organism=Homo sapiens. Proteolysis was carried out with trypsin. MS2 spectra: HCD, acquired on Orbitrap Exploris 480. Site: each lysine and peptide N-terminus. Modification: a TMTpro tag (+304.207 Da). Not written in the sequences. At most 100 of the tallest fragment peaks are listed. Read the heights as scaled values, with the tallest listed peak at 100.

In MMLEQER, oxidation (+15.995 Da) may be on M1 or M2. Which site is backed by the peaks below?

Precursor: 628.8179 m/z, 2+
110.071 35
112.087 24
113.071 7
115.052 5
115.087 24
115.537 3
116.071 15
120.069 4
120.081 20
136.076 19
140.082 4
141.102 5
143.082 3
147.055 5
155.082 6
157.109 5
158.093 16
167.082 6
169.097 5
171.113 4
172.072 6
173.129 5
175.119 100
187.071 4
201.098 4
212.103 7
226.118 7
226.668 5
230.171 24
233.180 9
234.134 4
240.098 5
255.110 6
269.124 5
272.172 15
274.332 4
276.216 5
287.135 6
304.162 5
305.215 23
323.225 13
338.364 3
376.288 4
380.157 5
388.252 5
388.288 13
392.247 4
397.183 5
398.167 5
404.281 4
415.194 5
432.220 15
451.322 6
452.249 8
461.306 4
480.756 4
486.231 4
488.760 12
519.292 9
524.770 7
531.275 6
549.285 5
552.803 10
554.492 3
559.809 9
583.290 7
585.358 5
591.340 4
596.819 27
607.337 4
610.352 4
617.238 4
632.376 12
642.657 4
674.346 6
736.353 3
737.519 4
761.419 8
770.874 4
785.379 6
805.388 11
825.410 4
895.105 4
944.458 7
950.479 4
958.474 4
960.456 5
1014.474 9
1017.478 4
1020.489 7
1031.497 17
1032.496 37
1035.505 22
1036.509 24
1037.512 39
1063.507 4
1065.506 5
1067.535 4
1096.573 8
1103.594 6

The ion evidence from b1 at 452.249 and y6 at 805.388 matches a modified M1 and not a modification on M2. M1 is the site: M[+15.9949]MLEQER.

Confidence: 99%
Peak annotations: y1 +R 175.119, y2 +E 304.162, y3 +Q 432.220, y5 +LE 674.346, y6 +M 805.388, b1 +M[+15.9949] 452.249, b2 +M 583.290, b4 +LE 825.410, y1-H2O 157.109, y1-NH3 158.093, y2-NH3 287.135, y3-NH3 415.194, b2-CH4SO 519.292, b3-CH4SO 632.376, b4-CH4SO 761.419, parent-CH4SO++ 596.819, immonium R-NH3 112.087, cleaved tag 305.215